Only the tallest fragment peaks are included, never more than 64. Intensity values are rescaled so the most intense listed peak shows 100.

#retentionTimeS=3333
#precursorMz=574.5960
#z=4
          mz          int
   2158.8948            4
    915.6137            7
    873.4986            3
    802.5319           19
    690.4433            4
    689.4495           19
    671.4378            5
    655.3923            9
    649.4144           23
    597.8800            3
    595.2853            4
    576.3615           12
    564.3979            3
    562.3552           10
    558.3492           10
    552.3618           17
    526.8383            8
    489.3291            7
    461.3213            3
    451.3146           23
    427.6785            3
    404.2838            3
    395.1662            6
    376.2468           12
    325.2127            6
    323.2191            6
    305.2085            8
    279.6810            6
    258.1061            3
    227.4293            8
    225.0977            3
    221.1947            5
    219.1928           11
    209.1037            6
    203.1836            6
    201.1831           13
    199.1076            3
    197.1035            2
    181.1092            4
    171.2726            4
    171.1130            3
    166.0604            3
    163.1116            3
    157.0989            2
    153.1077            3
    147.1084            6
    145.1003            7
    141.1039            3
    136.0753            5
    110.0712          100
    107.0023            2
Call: [+304.2054]-ALSLLLHAADISHPTK[+304.2054]
Est. probability: 0.99
Matched intensity: 73%
Bond coverage: 14 of 15
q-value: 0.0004
Precursor neutral mass: 2294.355 Da
Fragment annotation: imm H (110.0712), int(PT-CO) (171.1130), int(SH-CO) (197.1035), int(PT) (199.1076), int(HA) (209.1037), int(SH) (225.0977), int(AAD) (258.1061), tag ion (305.2085), y3++ (325.2127), b1 (376.2468), int(HAAD) (395.1662), y1 (451.3146), b2 (489.3291), b7++ (526.8383), y2 (552.3618), b3-H2O (558.3492), b8++ (562.3552), b3 (576.3615), b9++ (597.8800), y3 (649.4144), b10++ (655.3923), b4-H2O (671.4378), b4 (689.4495), b5 (802.5319), y5 (873.4986), b6 (915.6137)

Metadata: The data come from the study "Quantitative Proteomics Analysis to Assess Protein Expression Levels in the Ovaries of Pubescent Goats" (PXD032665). The sample derives from Capra hircus. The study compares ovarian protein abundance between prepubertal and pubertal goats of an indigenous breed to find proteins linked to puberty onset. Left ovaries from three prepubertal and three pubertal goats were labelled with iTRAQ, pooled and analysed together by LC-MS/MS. Sample conditions: strain: Anhui white goat; material: ovary; itraq mix: prepubertal and pubertal ovaries. Protease for the digest: trypsin. The instrument used was Q Exactive HF.